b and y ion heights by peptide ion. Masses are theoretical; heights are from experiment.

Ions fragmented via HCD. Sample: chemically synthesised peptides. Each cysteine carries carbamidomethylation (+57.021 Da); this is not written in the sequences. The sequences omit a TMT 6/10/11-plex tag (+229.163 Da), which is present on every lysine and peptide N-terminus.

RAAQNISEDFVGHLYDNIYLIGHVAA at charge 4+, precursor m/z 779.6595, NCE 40
```text
385.7272;12 "b5(2+)"
397.2194;6 "y4"
442.2692;10 "b6(2+)"
454.2408;5 "y5"
485.7852;9 "b7(2+)"
550.3065;7 "b8(2+)"
552.2881;18 "b13(3+)"
552.6229;26 "y15(3+)"
567.3250;5 "y6"
589.9828;10 "b14(3+)"
607.8200;100 "b9(2+)"
656.4041;3 "b4"
681.3542;49 "b10(2+)"
682.6796;17 "b16(3+)"
716.0250;3 "y19(3+)"
720.6939;34 "b17(3+)"
730.8884;26 "b11(2+)"
731.3904;23 "y13(2+)"
758.3886;11 "b18(3+)"
759.3991;71 "b12(2+)"
770.4471;7 "b5"
827.9286;19 "b13(2+)"
828.4307;17 "y15(2+)"
843.4723;4 "y8"
1023.5157;9 "b16(2+)"
1080.5372;25 "b17(2+)"
1137.0792;10 "b18(2+)"
1214.6327;16 "b9"
1218.6110;5 "b19(2+)"
1361.7010;7 "b10"
1461.7737;4 "y13"
1517.7910;6 "b12"
```

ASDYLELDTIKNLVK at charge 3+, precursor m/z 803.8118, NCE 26
```text
301.2073;7 "b1"
376.2757;25 "y1"
388.2393;3 "b2"
475.3441;11 "y2"
503.2663;34 "b3"
530.3682;10 "y5(2+)"
586.9102;3 "y6(2+)"
588.4282;3 "y3"
637.4340;100 "y7(2+)"
666.3297;4 "b4"
694.9475;8 "y8(2+)"
702.4711;11 "y4"
751.4895;18 "y9(2+)"
779.4137;5 "b5"
816.0108;6 "y10(2+)"
854.4821;14 "b11(2+)"
872.5529;3 "y11(2+)"
908.4563;6 "b6"
911.5035;7 "b12(2+)"
954.0845;27 "y12(2+)"
1011.5980;2 "y13(2+)"
1017.5798;12 "b14(2+)"
1021.5403;2 "b7"
1055.1140;5 "y14(2+)"
1059.7290;2 "y5"
1136.5673;14 "b8"
```

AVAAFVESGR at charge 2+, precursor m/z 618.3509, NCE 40
```text
175.1190;46 "y1"
232.1404;10 "y2"
301.2073;81 "b1"
319.1725;74 "y3"
400.2757;44 "b2"
448.2150;10 "y4"
471.3128;49 "b3"
542.3500;100 "b4"
547.2834;10 "y5"
689.4184;94 "b5"
694.3519;12 "y6"
765.3890;17 "y7"
788.4868;25 "b6"
836.4261;29 "y8"
917.5294;13 "b7"
935.4945;25 "y9"
1004.5614;2 "b8"
```

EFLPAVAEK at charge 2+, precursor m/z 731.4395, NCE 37
```text
359.2128;61 "b1"
376.2757;38 "y1"
422.2605;2 "y6(2+)"
505.3183;20 "y2"
506.2812;95 "b2"
576.3555;35 "y3"
619.3653;72 "b3"
675.4238;16 "y4"
716.4180;4 "b4"
746.4610;10 "y5"
787.4551;19 "b5"
843.5137;100 "y6"
886.5236;13 "b6"
956.5978;12 "y7"
957.5607;9 "b7"
1086.6033;5 "b8"
1103.6663;10 "y8"
```

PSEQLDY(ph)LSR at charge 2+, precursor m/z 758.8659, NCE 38
```text
175.1190;93 "y1"
262.1510;27 "y2"
375.2350;7 "y3"
414.2550;21 "b2"
543.2976;36 "b3"
618.2647;93 "y4"
671.3562;43 "b4"
733.2916;14 "y5"
784.4402;24 "b5"
846.3757;11 "y6"
899.4672;100 "b6"
974.4343;4 "y7"
1142.4968;27 "b7"
1190.5089;11 "y9"
1255.5809;6 "b8"
1342.6129;30 "b9"
```

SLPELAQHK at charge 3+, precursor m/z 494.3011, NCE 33
```text
257.1710;60 "y2(2+)"
317.2022;6 "b1"
321.2003;5 "y3(2+)"
356.7188;15 "y4(2+)"
376.2757;71 "y1"
413.2608;12 "y5(2+)"
430.2863;45 "b2"
513.3347;82 "y2"
526.3085;6 "y7(2+)"
553.3138;3 "b8(2+)"
641.3932;17 "y3"
656.3817;100 "b4"
712.4304;12 "y4"
769.4657;35 "b5"
825.5144;1 "y5"
840.5028;28 "b6"
968.5614;13 "b7"
```

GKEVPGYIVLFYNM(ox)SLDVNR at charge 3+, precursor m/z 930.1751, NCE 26
```text
175.1190;5 "y1"
289.1619;8 "y2"
387.2497;9 "b3(2+)"
388.2303;13 "y3"
436.7839;27 "b4(2+)"
503.2572;11 "y4"
513.8210;7 "b6(2+)"
564.2611;6 "y9(2+)"
595.3527;41 "b7(2+)"
616.3413;5 "y5"
637.7953;4 "y10(2+)"
651.8947;68 "b8(2+)"
701.4290;99 "b9(2+)"
703.3734;8 "y6"
757.9709;100 "b10(2+)"
831.5052;39 "b11(2+)"
850.4088;8 "y7"
872.5605;10 "b4"
913.0369;8 "b12(2+)"
964.4517;18 "y8"
1127.5150;19 "y9"
1274.5834;13 "y10"
```

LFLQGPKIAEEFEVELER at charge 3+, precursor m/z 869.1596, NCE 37
```text
175.1190;94 "y1"
304.1616;9 "y2"
343.2543;100 "b1"
417.2456;54 "y3"
490.3227;85 "b2"
546.2882;14 "y4"
603.4067;61 "b3"
621.9023;64 "b7(2+)"
645.3566;36 "y5"
678.4444;43 "b8(2+)"
713.9630;27 "b9(2+)"
731.4653;54 "b4"
774.3992;12 "y6"
778.4843;28 "b10(2+)"
788.4868;27 "b5"
843.0056;57 "b11(2+)"
860.9696;3 "y12(2+)"
909.4960;37 "y13(2+)"
916.5397;22 "b12(2+)"
921.4677;23 "y7"
938.0067;52 "y14(2+)"
981.0610;65 "b13(2+)"
1002.0360;18 "y15(2+)"
1030.5952;20 "b14(2+)"
1050.5103;19 "y8"
1058.5780;19 "y16(2+)"
1095.1166;27 "b15(2+)"
1132.1122;34 "y17(2+)"
1151.6586;4 "b16(2+)"
1179.5529;10 "y9"
1216.1799;14 "b17(2+)"
1250.5900;35 "y10"
1363.6740;8 "y11"
```

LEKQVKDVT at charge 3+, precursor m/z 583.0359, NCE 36
```text
343.2543;50 "b1"
415.2810;50 "b3(2+)"
472.2969;90 "b2"
479.3103;80 "b4(2+)"
528.8445;60 "b5(2+)"
638.4055;90 "y7(2+)"
691.4188;90 "y4"
702.9268;100 "y8(2+)"
764.9869;90 "b7(2+)"
790.4872;50 "y5"
829.5547;10 "b3"
918.5458;40 "y6"
957.6133;30 "b4"
1056.6818;20 "b5"
```

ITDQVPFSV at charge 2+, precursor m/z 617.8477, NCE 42
```text
118.0863;6 "y1"
205.1183;18 "y2"
343.2543;23 "b1"
352.1867;3 "y3"
444.3019;9 "b2"
449.2395;6 "y4"
559.3289;97 "b3"
687.3875;100 "b4"
786.4559;25 "b5"
```

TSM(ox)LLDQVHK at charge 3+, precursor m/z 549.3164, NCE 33
```text
257.1710;62 "y2(2+)"
306.7052;14 "y3(2+)"
331.2179;1 "b1"
370.7345;10 "y4(2+)"
376.2757;53 "y1"
418.2499;2 "b2"
428.2479;9 "y5(2+)"
484.7899;3 "y6(2+)"
513.3347;100 "y2"
541.3320;1 "y7(2+)"
565.2853;21 "b3"
612.4031;19 "y3"
635.8368;4 "b9(2+)"
678.3694;30 "b4"
740.4617;4 "y4"
791.4534;8 "b5"
855.4886;9 "y5"
906.4804;16 "b6"
968.5726;1 "y6"
1034.5389;12 "b7"
1133.6074;5 "b8"
```

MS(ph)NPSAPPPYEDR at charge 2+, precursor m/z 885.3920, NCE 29
```text
175.1190;72 "y1"
290.1459;38 "y2"
361.2107;41 "b1"
419.1885;5 "y3"
528.2090;13 "b2"
642.2520;17 "b3"
679.3046;11 "y5"
739.3047;2 "b4"
776.3574;19 "y6"
826.3368;6 "b5"
873.4101;100 "y7"
897.3739;32 "b6"
944.4472;12 "y8"
1031.4792;7 "y9"
1128.5320;49 "y10"
1242.5750;21 "y11"
1409.5732;2 "y12"
1480.6381;2 "b11"
```

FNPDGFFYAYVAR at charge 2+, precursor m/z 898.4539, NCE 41
```text
175.1190;61 "y1"
246.1561;12 "y2"
345.2245;5 "y3"
377.2386;58 "b1"
491.2816;58 "b2"
508.2878;4 "y4"
579.3250;13 "y5"
588.3343;5 "b3"
703.3613;26 "b4"
742.3882;10 "y6"
760.3827;26 "b5"
907.4511;40 "b6"
1054.5195;34 "b7"
1093.5465;100 "y9"
1208.5735;5 "y10"
1217.5829;10 "b8"
1288.6200;14 "b9"
1305.6262;30 "y11"
1419.6692;9 "y12"
```

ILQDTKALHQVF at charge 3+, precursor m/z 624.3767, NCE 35
```text
166.0863;9 "y1"
265.1547;2 "y2"
322.1818;1 "y5(2+)"
343.2543;7 "b1"
393.2133;2 "y3"
456.3383;5 "b2"
530.2722;3 "y4"
536.3292;57 "y7(2+)"
579.3683;25 "b6(2+)"
584.3969;3 "b3"
586.8531;1 "y8(2+)"
614.8869;64 "b7(2+)"
671.4290;100 "b8(2+)"
699.4238;12 "b4"
739.9584;31 "b9(2+)"
803.9877;2 "b10(2+)"
```